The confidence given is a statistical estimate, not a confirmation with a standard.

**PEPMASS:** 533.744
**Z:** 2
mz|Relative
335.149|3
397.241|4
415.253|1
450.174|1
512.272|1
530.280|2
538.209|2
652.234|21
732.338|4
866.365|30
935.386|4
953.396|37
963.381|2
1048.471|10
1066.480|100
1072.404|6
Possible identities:
- ISK[+86.0368]DSDC[+57.0215]R (probable, 90%)
Formula: C41H71N13O18S
Matched intensity: 92%
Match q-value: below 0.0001
Measured neutral mass: 1065.473 Da
Order not fixed by the main ion series: C7-R8
Ions assigned: 1066.480 (parent), 953.396 (y7), 866.365 (y6), 652.234 (y5), 935.386 (y7-H2O), 732.338 (b6), 397.241 (b3-H2O), 335.149 (y2), 530.280 (b4), 450.174 (y3), 415.253 (b3), 512.272 (b4-H2O)

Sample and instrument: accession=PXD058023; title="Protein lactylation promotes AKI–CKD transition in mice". Species: Mus musculus. Conditions of this sample: material: kidney. The proteins underwent trypsin digestion. The instrument used was timsTOF Pro. Charge deconvolution was applied to those fragments whose charge was readable.